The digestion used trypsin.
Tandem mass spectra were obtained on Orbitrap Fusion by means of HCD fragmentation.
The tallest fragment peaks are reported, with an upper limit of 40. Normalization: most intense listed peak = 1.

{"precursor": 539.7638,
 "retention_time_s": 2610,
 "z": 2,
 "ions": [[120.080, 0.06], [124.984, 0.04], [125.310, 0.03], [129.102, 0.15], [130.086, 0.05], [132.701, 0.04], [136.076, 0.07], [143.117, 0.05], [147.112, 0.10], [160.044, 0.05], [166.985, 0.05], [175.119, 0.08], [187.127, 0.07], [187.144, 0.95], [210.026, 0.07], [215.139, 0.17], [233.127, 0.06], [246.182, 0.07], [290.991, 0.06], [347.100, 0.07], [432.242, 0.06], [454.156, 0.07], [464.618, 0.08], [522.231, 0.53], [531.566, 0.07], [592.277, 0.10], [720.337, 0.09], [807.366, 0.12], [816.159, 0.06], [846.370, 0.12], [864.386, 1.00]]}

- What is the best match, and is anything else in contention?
  TLGSGAC[Carbamidomethyl]GEVK (99%)

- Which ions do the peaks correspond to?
  864.386 = y9; 187.144 = a2; 215.139 = b2; 129.102 = y1-H2O; 846.370 = y9-H2O; 807.366 = y8; 592.277 = y5; 147.112 = y1; 720.337 = y7; 347.100 = int(C[Carbamidomethyl]GE); 246.182 = y2; 432.242 = y4; 130.086 = y1-NH3